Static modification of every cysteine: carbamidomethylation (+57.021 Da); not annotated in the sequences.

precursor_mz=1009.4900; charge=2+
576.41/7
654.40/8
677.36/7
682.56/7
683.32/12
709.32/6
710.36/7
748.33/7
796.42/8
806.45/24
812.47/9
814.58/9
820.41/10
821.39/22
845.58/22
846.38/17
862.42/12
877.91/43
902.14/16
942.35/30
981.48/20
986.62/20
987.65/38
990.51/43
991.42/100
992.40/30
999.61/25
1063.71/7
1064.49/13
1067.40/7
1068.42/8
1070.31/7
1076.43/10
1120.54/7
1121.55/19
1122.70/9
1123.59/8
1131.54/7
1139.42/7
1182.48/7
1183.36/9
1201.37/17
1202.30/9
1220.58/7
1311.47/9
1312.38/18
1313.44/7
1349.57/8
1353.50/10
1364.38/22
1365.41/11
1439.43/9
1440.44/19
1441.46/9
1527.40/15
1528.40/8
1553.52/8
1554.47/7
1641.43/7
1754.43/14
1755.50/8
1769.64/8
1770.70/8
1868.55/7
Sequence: LFECDR(+6)DQMYYNLLK(+4), 99%
Modifications: a heavy SILAC label on R6 and a SILAC label on K15 | Matched intensity: 27% | Bonds covered: 8 of 14 | From protein: Leucine-rich PPR motif-containing protein, mitochondrial (LRPPRC, P42704) | Location: 949-963 | Organism: Homo sapiens
Peak assignments:
576.41/7 [none]
654.40/8 [y5+]
677.36/7 [y10++]
682.56/7 [none]
683.32/12 [none]
709.32/6 [none]
710.36/7 [none]
748.33/7 [none]
796.42/8 [none]
806.45/24 [none]
812.47/9 [none]
814.58/9 [none]
820.41/10 [none]
821.39/22 [b12++]
845.58/22 [none]
846.38/17 [none]
862.42/12 [none]
877.91/43 [b13++]
902.14/16 [none]
942.35/30 [b7+]
981.48/20 [none]
986.62/20 [none]
987.65/38 [none]
990.51/43 [none]
991.42/100 [none]
992.40/30 [none]
999.61/25 [none]
1063.71/7 [none]
1064.49/13 [none]
1067.40/7 [none]
1068.42/8 [none]
1070.31/7 [b8+]
1076.43/10 [y8+]
1120.54/7 [none]
1121.55/19 [none]
1122.70/9 [none]
1123.59/8 [none]
1131.54/7 [none]
1139.42/7 [none]
1182.48/7 [none]
1183.36/9 [b9-H2O+]
1201.37/17 [b9+]
1202.30/9 [b9+ iso1]
1220.58/7 [none]
1311.47/9 [none]
1312.38/18 [none]
1313.44/7 [none]
1349.57/8 [none]
1353.50/10 [y10+]
1364.38/22 [b10+]
1365.41/11 [b10+ iso1]
1439.43/9 [none]
1440.44/19 [none]
1441.46/9 [none]
1527.40/15 [b11+]
1528.40/8 [b11+ iso1]
1553.52/8 [none]
1554.47/7 [none]
1641.43/7 [b12+]
1754.43/14 [b13+]
1755.50/8 [b13+ iso1]
1769.64/8 [none]
1770.70/8 [none]
1868.55/7 [none]

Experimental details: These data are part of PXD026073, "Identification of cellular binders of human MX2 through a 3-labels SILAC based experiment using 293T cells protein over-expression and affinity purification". The sample was prepared from Homo sapiens. Conditions of this sample: strain: 293T; material: cell lysate; extract: streptavidin affinity purification. Proteins were proteolysed with trypsin. Note that the instrument was LTQ Orbitrap Velos. Expect fragment mass errors of up to 0.5 m/z.